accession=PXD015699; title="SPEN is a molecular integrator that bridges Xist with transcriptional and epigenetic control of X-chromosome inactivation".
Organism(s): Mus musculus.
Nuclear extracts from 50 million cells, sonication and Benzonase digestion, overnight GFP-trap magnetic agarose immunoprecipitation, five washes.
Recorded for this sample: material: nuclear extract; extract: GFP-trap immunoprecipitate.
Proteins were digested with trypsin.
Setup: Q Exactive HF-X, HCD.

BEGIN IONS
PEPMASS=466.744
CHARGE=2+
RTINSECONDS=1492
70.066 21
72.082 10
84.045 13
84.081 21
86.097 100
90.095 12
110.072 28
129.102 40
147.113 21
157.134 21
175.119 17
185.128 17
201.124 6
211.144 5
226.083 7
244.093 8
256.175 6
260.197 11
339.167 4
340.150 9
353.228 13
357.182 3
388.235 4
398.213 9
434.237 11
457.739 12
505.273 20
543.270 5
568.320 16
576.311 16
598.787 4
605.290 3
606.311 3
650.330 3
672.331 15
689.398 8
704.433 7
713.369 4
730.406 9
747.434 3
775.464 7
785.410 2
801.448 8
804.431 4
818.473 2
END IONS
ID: QDLAASTAR
Conf.: 99%
Modifications: none
Molecular formula: C37H65N13O15
Monoisotopic mass: 931.4723 Da
Intensity explained: 41%
Bond coverage: 6 of 8
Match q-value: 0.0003
Observed mass: 931.473 Da
Order not fixed by the main ion series: S6-A8
Fragment annotation: {"imm. Q-17": 84.05, "imm. L/I": 86.10, "y1": 175.12, "b2-18": 226.08, "b2": 244.09, "b3-18": 339.17, "b3-17": 340.15, "b3": 357.18, "y4": 434.24, "precursor-18^2": 457.74, "y5": 505.27, "y6": 576.31, "y7": 689.40, "y8": 804.43}